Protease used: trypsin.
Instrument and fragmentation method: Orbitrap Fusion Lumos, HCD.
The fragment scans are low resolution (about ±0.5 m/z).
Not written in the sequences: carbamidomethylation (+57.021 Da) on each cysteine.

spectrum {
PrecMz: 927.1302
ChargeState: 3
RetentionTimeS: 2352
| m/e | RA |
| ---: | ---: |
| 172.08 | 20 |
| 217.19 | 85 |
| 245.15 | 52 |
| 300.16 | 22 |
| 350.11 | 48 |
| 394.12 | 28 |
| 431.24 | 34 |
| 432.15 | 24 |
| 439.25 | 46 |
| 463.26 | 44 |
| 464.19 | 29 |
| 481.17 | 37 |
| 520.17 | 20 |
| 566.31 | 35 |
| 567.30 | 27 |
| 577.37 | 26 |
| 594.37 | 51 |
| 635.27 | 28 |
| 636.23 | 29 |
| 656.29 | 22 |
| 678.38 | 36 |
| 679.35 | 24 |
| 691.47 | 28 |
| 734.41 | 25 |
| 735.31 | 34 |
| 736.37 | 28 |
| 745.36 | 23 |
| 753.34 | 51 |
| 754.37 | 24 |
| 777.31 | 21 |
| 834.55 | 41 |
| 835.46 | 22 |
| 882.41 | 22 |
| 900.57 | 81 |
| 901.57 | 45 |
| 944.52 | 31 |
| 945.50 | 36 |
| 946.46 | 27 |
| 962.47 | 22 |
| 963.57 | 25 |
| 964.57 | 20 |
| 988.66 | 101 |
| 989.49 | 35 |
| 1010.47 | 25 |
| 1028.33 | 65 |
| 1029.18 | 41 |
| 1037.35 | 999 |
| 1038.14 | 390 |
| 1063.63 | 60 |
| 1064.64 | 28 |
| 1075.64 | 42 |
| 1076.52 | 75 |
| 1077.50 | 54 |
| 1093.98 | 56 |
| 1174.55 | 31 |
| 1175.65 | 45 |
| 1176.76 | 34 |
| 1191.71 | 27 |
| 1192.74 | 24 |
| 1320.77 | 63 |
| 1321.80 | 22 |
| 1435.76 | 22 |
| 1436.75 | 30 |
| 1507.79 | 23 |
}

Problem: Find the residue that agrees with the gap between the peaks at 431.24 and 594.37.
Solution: Difference 163.13, in line with tyrosine (Y) (residue mass 163.06).

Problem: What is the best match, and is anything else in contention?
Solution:
  MIADYIPPEDQADEKYPLILMTGR 99%

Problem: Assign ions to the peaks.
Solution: 217.19 [a2+] | 245.15 [b2+] | 431.24 [b4+] | 566.31 [a5+] | 577.37 [y5+] | 594.37 [b5+] | 900.57 [y8+] | 988.66 [y17++] | 1037.35 [y18++] | 1063.63 [y9+] | 1064.64 [y9+ 13C] | 1191.71 [y10+] | 1192.74 [y10+ 13C] | 1320.77 [y11+] | 1321.80 [y11+ 13C] | 1435.76 [y12+]

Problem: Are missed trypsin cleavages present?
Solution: Cleavage did not occur after K15; the total is 1.

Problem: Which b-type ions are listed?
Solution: b2, b4 and b5.

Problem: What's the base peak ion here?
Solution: Ion y18++ is the peak at m/z 1037.35: the last 18 residues (PPEDQADEKYPLILMTGR), charge 2+.